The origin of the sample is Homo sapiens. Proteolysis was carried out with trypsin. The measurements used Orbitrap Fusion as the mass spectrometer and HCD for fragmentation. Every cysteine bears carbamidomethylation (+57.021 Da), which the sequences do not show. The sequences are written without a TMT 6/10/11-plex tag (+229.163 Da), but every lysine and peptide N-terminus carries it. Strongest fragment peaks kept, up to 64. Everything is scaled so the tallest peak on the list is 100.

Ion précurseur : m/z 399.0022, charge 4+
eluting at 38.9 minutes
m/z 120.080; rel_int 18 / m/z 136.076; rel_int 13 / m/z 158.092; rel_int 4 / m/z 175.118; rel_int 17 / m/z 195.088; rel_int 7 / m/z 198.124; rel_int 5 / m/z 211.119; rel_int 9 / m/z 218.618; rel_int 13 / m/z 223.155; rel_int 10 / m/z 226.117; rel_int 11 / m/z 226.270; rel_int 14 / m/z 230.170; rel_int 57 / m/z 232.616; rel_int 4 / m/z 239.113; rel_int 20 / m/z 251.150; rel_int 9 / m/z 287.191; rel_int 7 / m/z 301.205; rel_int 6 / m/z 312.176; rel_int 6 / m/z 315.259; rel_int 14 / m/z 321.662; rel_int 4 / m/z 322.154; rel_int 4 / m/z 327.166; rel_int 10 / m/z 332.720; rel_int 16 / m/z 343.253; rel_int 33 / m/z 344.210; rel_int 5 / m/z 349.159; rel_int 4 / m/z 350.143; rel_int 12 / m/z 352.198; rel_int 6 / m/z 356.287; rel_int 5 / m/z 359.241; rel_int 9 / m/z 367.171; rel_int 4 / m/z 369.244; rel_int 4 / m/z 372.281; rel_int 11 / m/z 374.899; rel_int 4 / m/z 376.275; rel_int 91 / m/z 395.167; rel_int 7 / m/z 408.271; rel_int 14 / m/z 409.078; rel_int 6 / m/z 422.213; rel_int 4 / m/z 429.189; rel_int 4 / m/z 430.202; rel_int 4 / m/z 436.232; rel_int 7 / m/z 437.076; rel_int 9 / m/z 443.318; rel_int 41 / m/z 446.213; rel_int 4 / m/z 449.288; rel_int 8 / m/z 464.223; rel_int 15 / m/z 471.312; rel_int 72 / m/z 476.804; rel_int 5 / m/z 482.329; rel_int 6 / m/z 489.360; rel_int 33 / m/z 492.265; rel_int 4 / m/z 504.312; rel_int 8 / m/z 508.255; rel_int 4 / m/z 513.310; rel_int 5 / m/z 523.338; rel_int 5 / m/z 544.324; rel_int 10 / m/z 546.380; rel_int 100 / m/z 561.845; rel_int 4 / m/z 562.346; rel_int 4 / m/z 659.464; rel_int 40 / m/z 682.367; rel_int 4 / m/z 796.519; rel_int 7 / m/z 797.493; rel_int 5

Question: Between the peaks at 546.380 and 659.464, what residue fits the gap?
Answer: With a residue mass of 113.084, leucine or isoleucine (L/I) matches the gap of 113.084.

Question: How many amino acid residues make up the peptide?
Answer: 11 residues.

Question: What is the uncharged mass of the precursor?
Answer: The neutral mass is 1591.980 Da, from (m/z − 1.00728) × 4.

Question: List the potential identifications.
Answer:
1) LGAPQTHLGLK [0.99]

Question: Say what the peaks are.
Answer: int PQ-CO 198.12, int TH-CO 211.12, int HL-CO 223.16, int PQ 226.12, cleaved tag 230.17, int TH 239.11, int HL 251.15, a1 315.26, int PQT 327.17, b1 343.25, int QTH-H2O 349.16, int THL 352.20, int QTH 367.17, a2 372.28, y8^3 374.90, y1 376.28, a3 443.32, y6^2 449.29, int PQTH 464.22, b3 471.31, y2 489.36, y7-H2O^2 504.31, y3 546.38, y8^2 561.85, y8^2 13C 562.35, y4 659.46, y5 796.52